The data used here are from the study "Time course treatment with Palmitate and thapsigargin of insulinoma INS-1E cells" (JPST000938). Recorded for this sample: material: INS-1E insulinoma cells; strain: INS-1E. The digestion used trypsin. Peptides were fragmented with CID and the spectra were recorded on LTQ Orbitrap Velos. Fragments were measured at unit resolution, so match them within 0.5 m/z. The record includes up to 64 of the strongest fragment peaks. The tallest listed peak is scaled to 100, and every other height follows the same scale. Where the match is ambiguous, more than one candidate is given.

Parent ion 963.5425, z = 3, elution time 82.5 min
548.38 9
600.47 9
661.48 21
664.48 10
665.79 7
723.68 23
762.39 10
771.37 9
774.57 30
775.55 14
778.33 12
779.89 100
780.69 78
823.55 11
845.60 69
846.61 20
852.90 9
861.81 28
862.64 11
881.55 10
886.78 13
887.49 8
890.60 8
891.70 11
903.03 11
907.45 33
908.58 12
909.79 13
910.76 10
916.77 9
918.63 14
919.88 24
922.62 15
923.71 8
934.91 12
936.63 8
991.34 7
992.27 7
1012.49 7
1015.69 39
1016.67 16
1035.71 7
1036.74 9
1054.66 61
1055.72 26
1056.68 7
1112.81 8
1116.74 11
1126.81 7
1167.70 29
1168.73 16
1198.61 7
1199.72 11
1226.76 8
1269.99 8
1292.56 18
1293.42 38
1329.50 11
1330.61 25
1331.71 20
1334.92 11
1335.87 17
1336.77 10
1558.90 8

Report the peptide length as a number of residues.
20 residues.

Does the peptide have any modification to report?
Yes. Modification(s): an iTRAQ 8-plex tag on the N-terminus and an iTRAQ 8-plex tag on K18.

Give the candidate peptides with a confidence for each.
(itraq8)-ENIIAVATTNNLYIFQDK(itraq8)VN (prob. 90%)

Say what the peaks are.
664.48 → y3+
907.45 → y5+
1054.66 → y6+
1167.70 → y7+
665.79 → y8++
548.38 → b2+
661.48 → b3+
774.57 → b4+
845.60 → b5+
1015.69 → b7+
1116.74 → b8+
723.68 → b11++
1558.90 → b12+
861.81 → b13++
1329.50 → b18++
890.60 → y5-NH3+
1199.72 → b9-H2O+
779.89 → b12++ or y10++
775.55 → b4+ isotope
846.61 → b5+ isotope
908.58 → y5+ isotope
1016.67 → b7+ isotope
1168.73 → y7+ isotope

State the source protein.
Serine/threonine-protein phosphatase 2A 55 kDa regulatory subunit B alpha isoform (Ppp2r2a, P36876, Rattus norvegicus), residues 428 to 447.

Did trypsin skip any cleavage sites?
Missed cleavage count: 1; located after K18.